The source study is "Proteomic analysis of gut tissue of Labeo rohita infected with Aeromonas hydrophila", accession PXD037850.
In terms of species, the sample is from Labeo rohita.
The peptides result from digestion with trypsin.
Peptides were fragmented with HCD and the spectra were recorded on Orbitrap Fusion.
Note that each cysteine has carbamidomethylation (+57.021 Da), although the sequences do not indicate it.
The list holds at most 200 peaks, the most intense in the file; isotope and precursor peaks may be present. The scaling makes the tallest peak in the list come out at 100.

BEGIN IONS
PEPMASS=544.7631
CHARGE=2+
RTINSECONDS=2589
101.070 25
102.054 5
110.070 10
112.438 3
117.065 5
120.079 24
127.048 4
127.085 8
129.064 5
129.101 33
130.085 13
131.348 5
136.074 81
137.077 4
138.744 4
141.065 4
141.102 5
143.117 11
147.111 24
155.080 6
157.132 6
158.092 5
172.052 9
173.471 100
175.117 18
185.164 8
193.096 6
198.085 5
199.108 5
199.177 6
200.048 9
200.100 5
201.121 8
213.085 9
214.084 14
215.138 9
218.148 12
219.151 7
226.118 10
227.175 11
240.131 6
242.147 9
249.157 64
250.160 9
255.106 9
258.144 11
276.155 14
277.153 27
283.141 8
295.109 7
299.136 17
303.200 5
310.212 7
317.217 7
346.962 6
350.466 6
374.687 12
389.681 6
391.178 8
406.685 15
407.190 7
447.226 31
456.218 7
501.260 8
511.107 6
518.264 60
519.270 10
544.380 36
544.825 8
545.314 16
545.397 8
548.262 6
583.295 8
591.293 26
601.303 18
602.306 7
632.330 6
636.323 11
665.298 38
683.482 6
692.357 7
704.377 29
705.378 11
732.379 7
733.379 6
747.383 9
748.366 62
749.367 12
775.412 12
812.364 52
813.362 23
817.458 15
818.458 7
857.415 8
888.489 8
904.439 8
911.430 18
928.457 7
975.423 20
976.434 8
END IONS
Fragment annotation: [(136.074, "Imm-Y"), (249.157, "a2"), (748.366, "y7-64"), (518.264, "y5"), (812.364, "y7"), (665.298, "y6"), (447.226, "y4"), (277.153, "b2"), (120.079, "Imm-F"), (813.362, "y7+i"), (975.423, "y8"), (601.303, "y6-64"), (911.430, "y8-64"), (175.117, "y1"), (406.685, "y7(2+)"), (374.687, "y7-64(2+)"), (749.367, "y7-64+i"), (519.270, "y5+i"), (250.160, "a2+i"), (976.434, "y8+i"), (602.306, "y6-64+i"), (407.190, "y7(2+)+i"), (158.092, "y1-17"), (137.077, "Imm-Y+i")]
Best hit: IYFM[+15.9949]AGTNR (0.99)
Mods: oxidation on M4; Molecular formula: C48H73N13O14S; Cleavages seen: 6 of 8; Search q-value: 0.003; Precursor neutral mass: 1087.512 Da; Order taken from the database: G6-N8
Looks chimeric with: GSQLITVDEK (2+, m/z 545.30): y1 147.111, y2 276.155, y3 391.178, y5 591.293, y6 704.377, y7 817.458